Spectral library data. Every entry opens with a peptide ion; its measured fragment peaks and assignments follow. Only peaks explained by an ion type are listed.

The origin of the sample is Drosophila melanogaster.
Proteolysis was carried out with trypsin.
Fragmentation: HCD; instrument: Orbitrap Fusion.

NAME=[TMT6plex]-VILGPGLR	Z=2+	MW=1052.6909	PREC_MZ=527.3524
Peak m/z	intensity	annotation
112.087	94	immonium R-NH3
155.081	108	GP internal
158.092	201	y1-NH3
175.119	593	y1
212.102	88	GPG internal
230.170	999	intact tag
301.243	224	a1
325.187	148	LGPG internal
329.238	522	b1
425.251	304	y4-NH3
442.277	164	y4
442.321	515	b2
482.271	416	y5-NH3
499.298	150	y5
555.406	270	b3
612.383	253	y6
612.428	529	b4
725.465	472	y7
766.503	311	b6
END
Reliability: high

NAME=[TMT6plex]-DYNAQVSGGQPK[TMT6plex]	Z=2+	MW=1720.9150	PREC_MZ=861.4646
Peak m/z	intensity	annotation
230.170	494	intact tag
345.197	288	b1
376.275	166	y1
473.328	999	y2
480.264	91	a2
508.261	139	b2
594.309	133	a3
601.387	52	y3
622.304	321	b3
658.408	81	y4
665.346	145	a4
693.340	301	b4
715.429	157	y5
793.401	109	a5
802.461	268	y6
821.398	525	b5
852.952	152	prec-NH3++
892.474	80	a6
901.529	108	y7
920.469	154	b6
1007.496	128	b7
1012.555	43	y8-NH3
1029.591	57	y8
1064.519	51	b8
1100.628	69	y9
1121.536	87	b9
1221.610	69	a10
1249.597	224	b10
END
Reliability: high

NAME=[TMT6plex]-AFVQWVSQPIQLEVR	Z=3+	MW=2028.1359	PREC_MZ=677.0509
Peak m/z	intensity	annotation
120.081	133	immonium F
158.092	47	y1-NH3
159.091	999	immonium W
175.119	188	y1
216.097	56	SQ internal
230.170	152	intact tag
242.150	61	IQ internal
274.187	167	y2
301.207	120	b1
339.203	186	QPI internal
420.281	88	a2
448.275	343	b2
516.314	87	y4
519.351	83	a3
547.344	447	b3
581.329	67	PIQLE internal
644.374	160	y5
647.408	90	a4
675.402	879	b4
680.397	44	PIQLEV internal
833.489	57	a5
854.508	573	y7
861.482	127	b5
1069.597	327	y9
END
Reliability: high